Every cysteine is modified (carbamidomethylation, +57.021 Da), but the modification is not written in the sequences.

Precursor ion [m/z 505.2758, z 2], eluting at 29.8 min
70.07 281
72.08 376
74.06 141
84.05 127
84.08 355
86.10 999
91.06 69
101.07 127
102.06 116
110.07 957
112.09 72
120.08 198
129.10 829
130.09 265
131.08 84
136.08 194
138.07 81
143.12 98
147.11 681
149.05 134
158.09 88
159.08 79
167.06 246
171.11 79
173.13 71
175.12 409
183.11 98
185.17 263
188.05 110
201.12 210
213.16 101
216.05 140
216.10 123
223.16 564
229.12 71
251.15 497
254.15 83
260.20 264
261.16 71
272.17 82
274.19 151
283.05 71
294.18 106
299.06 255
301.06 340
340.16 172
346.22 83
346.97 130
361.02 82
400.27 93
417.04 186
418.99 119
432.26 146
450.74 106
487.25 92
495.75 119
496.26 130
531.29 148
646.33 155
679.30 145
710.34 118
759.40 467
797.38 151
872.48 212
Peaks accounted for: imm. L/I (86.10), imm. H (110.07), a2+ (223.16), b2+ (251.15), y6+ (759.40), y1+ (175.12), imm. V (72.08), y7+ (872.48), y2+ (274.19), y4+ (531.29), imm. Q (101.07), imm. E-H2O (84.05), imm. E (102.06), y1-NH3+ (158.09), b3-H2O+ (346.22), imm. R-NH3 (112.09)
Call: HLLDQEVR (confidence 0.99)
Modified residues: none
Molecular formula: C43H72N14O14
Theoretical neutral mass: 1008.5352 Da
Precursor error: +1.8 ppm
From protein: PH domain-containing protein (Esi_0005_0256, D8LNW9)
Taxon: Ectocarpus siliculosus
Measured neutral mass: 1008.537 Da

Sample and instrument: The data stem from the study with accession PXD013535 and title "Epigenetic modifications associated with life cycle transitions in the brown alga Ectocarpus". The sample material stems from Ectocarpus siliculosus. Sample conditions: strain: Ec32; material: histones from isolated nuclei; extract: acid-extracted histones, SDS-PAGE gel band, protease digest. Peptides were generated by digestion with trypsin. Acquisition: HCD on Q Exactive HF-X.